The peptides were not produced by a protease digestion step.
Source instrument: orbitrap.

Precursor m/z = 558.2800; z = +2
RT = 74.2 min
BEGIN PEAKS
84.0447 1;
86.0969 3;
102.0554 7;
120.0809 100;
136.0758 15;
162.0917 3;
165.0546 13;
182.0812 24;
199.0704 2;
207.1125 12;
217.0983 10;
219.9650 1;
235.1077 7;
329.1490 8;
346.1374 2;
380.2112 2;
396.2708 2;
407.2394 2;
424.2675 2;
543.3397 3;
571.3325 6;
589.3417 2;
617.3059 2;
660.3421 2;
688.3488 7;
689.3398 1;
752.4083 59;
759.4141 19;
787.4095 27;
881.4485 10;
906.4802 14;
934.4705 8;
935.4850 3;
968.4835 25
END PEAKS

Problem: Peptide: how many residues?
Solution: Length: 9 residues.

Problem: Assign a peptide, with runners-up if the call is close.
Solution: FSEPRAVFY
Conf.: confident, 99%

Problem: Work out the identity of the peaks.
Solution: 182.0812: y1 | 329.1490: y2 | 752.4083: y6 | 881.4485: y7 | 968.4835: y8 | 235.1077: b2 | 617.3059: b5 | 787.4095: b7 | 934.4705: b8 | 217.0983: b2-H2O | 346.1374: b3-H2O | 207.1125: a2 | 759.4141: a7 | 906.4802: a8 | 424.2675: int. PRAV | 571.3325: int. PRAVF | 84.0447: imm(E-H2O) | 102.0554: imm(E) | 120.0809: imm(F) | 136.0758: imm(Y)

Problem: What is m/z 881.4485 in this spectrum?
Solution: m/z 881.4485 is identified as y7, representing the last 7 residues (EPRAVFY), charge 1+.

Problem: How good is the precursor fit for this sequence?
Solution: We calculate m/z 558.2796, so the error is +0.6 ppm.